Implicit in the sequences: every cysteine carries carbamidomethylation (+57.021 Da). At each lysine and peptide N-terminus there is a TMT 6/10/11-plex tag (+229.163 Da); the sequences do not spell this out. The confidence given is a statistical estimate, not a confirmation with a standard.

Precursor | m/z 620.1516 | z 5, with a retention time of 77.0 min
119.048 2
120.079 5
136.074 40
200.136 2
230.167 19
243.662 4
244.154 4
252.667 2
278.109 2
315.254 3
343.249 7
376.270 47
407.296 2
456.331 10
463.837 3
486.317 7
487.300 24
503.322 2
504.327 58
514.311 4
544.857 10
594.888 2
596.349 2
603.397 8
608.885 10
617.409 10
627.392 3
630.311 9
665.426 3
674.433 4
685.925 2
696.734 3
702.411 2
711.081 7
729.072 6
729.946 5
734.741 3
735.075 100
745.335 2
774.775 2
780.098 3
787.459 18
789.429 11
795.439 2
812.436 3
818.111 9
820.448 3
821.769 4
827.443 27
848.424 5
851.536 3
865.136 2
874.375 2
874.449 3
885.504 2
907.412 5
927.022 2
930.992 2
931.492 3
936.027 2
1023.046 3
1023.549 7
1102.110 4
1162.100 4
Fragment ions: y1 +K (376.270); y2 +Q (504.327); y2++ (252.667); y3 +I (617.409); b1 +L (343.249); b2 +I (456.331); b3 +F (603.397); b4 +A (674.433); b6++ +GK (544.857); b7++ +Q (608.885); b8++ +L (665.426); b9++ +E (729.946); b10++ +D (787.459); b12+++ +GR (596.349); b15+++ +TLS (696.734); b16++ +D (1102.110); b16+++ (735.075); b17+++ +Y (789.429); b18+++ +N (827.443); b19+++ +I (865.136); y2-H2O (486.317); y2-NH3 (487.300); y2-NH3++ (244.154); b12-NH3++ (885.504); b13-NH3++ (936.027); a1 (315.254); int. YN (278.109); F immonium (120.079); Y immonium (136.074); cleaved tag (230.167)
Candidate peptides:
1. LIFAGKQLEDGRTLSDYNIQK	0.99
PTMs: only the fixed ones
Elemental formula: C131[13C]12H233N32[15N]3O40
Precursor error: -12.0 ppm
Intensity explained: 79%
Backbone bonds with an ion: 16 of 20
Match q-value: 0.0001
Measured neutral mass: 3095.722 Da
Order not shown by the fragments: G5-K6, G11-R12, T13-S15

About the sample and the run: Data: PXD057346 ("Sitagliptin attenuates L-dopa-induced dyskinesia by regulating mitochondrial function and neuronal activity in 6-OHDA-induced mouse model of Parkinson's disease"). Organism of origin: Mus musculus. Protease for the digest: trypsin. Precursors were fragmented using HCD; instrument: Orbitrap Exploris 240.